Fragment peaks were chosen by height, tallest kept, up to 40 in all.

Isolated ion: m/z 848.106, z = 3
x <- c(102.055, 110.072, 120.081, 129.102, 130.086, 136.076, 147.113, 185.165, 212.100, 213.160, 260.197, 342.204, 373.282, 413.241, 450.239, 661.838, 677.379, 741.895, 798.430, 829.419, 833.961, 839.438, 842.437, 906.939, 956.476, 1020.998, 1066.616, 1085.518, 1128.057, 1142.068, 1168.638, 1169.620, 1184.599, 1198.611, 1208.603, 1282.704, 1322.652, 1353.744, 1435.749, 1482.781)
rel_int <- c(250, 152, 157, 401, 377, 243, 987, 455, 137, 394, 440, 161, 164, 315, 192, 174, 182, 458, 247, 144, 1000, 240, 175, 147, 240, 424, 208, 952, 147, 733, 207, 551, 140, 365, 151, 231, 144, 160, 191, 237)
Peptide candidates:
* LQTRERDEEQPELSTVEELIK (0.90)
PTMs: none; Molecular formula: C107H180N30O41; Theoretical neutral mass: 2541.2922 Da; Matched intensity: 46%; Cleavages seen: 7 of 20; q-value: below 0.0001; Measured neutral mass: 2541.296 Da; Order taken from the database: L1-D7, E8-T15
Peaks accounted for: y1+ = 147.113, y2+ = 260.197, y3+ = 373.282, b7++ = 450.239, b15++ = 906.939, b16++ = 956.476, b17++ = 1020.998, b18++ = 1085.518, b19++ = 1142.068, b20++ = 1198.611, y1-H2O+ = 129.102, y1-NH3+ = 130.086, prec-NH3+++ = 842.437, immonium E = 102.055

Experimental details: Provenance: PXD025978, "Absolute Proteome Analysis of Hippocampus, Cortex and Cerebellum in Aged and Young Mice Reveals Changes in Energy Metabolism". Derived from Mus musculus. Sample details: strain: C57BL/10J; extract: SDS lysate, MED FASP LysC and trypsin digest. Proteolysis: trypsin. Setup: Q Exactive HF, HCD.